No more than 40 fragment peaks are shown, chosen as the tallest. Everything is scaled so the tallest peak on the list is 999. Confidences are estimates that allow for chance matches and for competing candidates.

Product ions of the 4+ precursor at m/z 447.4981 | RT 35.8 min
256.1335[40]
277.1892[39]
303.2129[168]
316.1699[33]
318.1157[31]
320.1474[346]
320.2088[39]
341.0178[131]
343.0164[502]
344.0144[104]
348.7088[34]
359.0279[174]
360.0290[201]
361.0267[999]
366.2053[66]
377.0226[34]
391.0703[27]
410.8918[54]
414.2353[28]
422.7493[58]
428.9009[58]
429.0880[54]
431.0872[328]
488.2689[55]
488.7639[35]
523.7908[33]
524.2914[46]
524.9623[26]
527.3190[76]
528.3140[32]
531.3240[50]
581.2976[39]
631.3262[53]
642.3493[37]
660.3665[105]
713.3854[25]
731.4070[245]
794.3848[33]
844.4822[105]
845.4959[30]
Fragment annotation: y2 +KR at 303.2129, y4 +ID at 531.3240, y5 +E at 660.3665, y6 +A at 731.4070, y6^2 at 366.2053, y7 +I at 844.4822, y7^2 at 422.7493, y8^2 +M at 488.2689, y9^2 +A at 523.7908, y10^2 +D at 581.2976, y14^3 at 524.9623, b4 at 414.2353, b5 +L at 527.3190, y5-H2O at 642.3493, y6-H2O at 713.3854, AMI internal at 316.1699
Rank 1: VDKALVDAMIAEIDKR
Chance of being right: 99%
Other candidates: none found
PTMs: none; Formula: C77H135N21O25S; Calculated monoisotopic mass: 1785.9659 Da; Cleavages seen: 11 of 15

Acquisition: organism=Myxococcus xanthus. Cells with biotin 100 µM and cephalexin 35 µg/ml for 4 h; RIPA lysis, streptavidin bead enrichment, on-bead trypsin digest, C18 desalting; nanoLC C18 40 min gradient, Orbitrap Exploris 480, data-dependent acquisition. Experimental condition: material: cells; treatment: biotin 100 µM and cephalexin 35 µg/ml; time: 4 h; medium: 1% CTT liquid medium; extract: streptavidin enrichment of biotinylated proteins, on-bead tryptic digest. Protease for the digest: trypsin. Precursors were fragmented using HCD; instrument: Orbitrap Exploris 480.